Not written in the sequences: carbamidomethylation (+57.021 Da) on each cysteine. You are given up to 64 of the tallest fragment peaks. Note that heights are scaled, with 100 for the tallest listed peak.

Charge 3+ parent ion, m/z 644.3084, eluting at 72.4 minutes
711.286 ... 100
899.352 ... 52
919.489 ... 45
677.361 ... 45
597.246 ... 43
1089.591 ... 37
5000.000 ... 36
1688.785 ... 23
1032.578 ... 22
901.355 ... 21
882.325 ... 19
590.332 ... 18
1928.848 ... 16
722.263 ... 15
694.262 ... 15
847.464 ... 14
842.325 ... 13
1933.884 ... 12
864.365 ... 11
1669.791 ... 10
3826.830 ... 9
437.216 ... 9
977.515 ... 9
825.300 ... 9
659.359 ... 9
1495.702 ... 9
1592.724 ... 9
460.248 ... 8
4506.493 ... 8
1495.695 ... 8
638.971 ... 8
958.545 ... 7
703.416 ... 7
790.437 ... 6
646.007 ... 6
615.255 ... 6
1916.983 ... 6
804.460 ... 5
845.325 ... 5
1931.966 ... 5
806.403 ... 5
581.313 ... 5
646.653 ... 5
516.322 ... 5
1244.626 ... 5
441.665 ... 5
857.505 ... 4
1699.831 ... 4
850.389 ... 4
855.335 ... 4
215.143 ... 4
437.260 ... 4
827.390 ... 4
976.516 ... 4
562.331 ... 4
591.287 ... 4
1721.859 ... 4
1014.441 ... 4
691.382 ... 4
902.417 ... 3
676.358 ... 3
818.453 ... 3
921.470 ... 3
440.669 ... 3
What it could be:
1) LEPHLLTDLGMNCFDR (firm)
Chemical formula: C83H131N23O26S2
Monoisotopic mass: 1929.9077 Da
Explained intensity: 59%
Precursor neutral mass: 1929.903 Da
Residues whose order the peaks leave open: L1-E2, P3-L5, F14-R16
Peak annotations:
711.286	y5
899.352	y7
919.489	b8
677.361	internal-PHLLTD
597.246	y4
1089.591	b10
1688.785	y14
1032.578	b9
882.325	y7-NH3
590.332	b5
694.262	y5-NH3
842.325	y6
437.216	y3
825.300	y6-NH3
460.248	b8(2+)
703.416	b6
804.460	b7
441.665	y7-NH3(2+)
215.143	a2
562.331	a5

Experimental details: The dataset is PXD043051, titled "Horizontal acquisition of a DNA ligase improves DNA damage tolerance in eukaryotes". Sample species: Adineta vaga. The proteins were cleaved with trypsin. Spectra from timsTOF Pro.